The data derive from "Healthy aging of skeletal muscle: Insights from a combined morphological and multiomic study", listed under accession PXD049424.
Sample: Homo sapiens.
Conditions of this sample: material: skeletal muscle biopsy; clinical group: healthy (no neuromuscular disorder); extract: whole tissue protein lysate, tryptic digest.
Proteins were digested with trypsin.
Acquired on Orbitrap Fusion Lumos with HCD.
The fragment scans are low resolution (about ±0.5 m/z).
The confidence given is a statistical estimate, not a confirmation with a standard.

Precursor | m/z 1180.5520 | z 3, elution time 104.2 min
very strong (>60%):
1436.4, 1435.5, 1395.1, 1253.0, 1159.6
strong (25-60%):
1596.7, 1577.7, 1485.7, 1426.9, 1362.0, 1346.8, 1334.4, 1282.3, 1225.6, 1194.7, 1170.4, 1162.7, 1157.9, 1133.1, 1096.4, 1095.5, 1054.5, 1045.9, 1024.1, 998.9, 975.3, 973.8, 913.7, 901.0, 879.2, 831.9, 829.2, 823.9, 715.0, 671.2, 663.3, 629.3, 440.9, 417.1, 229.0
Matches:
  AGGANSNVFSMFEQTQIQEFKEAFTIMDQNR with an M+1 precursor | 40%
  AGGANSNVFSMFEQTQIQ[+0.9840]EFKEAFTIMDQNR | 10%
  AGGANSNVFSMFEQTQ[+0.9840]IQEFKEAFTIMDQNR | 5%
  AGGANSNVFSMFEQ[+0.9840]TQIQEFKEAFTIMDQNR | 5%
Assigned peaks under the best match: 417.1: y3; 663.3: y5; 671.2: b8; 1095.5: y9; 1157.9: b21++